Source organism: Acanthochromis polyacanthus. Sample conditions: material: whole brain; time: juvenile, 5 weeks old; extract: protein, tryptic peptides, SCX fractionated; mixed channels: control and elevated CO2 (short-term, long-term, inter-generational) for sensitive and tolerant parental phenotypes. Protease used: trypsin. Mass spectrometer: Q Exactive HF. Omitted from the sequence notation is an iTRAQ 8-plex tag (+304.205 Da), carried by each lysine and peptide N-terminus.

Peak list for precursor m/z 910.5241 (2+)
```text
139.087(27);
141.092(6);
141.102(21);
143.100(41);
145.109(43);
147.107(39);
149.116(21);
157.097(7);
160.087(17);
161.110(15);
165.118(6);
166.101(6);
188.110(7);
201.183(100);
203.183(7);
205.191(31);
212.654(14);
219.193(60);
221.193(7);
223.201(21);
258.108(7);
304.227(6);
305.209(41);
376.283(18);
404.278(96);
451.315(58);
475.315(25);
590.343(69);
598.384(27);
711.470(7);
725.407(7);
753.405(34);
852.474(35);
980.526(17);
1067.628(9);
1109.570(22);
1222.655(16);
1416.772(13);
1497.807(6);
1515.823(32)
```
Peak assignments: 258.108: int. QE, 305.209: cleaved tag, 376.283: a(1), 404.278: b(1), 451.315: y(1), 475.315: b(2), 590.343: b(3), 598.384: y(2), 711.470: y(3), 725.407: a(4), 753.405: b(4), 852.474: b(5), 980.526: b(6), 1067.628: y(6), 1109.570: b(7), 1222.655: b(8), 1416.772: y(9)
Top hit: VADYVQELFK
Probability: 99%
Also possible: nothing close
Modified residues: only the fixed ones
Calculated mass: 1819.0341 Da
Error: -0.3 ppm
Intensity explained: 48%
Bond coverage: 9 of 9
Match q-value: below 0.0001
From protein: Zgc:152830 (A0A3Q1FQX3)
Protein positions: 196-205
Protein's organism: Acanthochromis polyacanthus
Precursor neutral mass: 1819.034 Da